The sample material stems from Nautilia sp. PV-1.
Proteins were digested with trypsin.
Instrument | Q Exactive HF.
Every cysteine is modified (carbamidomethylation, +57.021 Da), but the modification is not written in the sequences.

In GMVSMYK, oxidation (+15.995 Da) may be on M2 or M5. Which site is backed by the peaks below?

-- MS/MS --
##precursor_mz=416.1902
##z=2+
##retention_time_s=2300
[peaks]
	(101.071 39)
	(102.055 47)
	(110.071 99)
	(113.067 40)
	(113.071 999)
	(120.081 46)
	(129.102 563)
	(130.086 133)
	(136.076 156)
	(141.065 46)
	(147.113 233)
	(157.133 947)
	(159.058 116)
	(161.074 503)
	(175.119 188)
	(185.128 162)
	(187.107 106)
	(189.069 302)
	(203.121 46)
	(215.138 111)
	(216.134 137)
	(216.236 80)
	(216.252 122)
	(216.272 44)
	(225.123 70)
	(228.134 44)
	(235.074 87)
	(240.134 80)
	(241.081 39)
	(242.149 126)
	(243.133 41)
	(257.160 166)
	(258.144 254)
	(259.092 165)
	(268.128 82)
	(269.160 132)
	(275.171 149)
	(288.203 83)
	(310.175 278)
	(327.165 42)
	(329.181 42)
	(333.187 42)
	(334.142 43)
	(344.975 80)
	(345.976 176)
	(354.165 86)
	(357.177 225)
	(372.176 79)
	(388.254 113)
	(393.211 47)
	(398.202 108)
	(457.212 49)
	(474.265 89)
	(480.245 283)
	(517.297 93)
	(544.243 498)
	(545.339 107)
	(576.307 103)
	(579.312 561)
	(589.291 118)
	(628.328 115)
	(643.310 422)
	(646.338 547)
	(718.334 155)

The ions b2 at 189.069, y4 at 544.243 and y5 at 643.310 fit M5 and not M2. The modification lies on M5, hence GMVSM(ox)YK.

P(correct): 99%
Fragment annotation: 129.102 [y1-H2O] | 130.086 [y1-NH3] | 136.076 [imm(Y)] | 147.113 [y1] | 161.074 [a2] | 189.069 [b2] | 310.175 [y2] | 334.142 [internal VSM(ox)] | 393.211 [y3-CH4SO] | 457.212 [y3] | 480.245 [y4-CH4SO] | 544.243 [y4] | 579.312 [y5-CH4SO] | 643.310 [y5]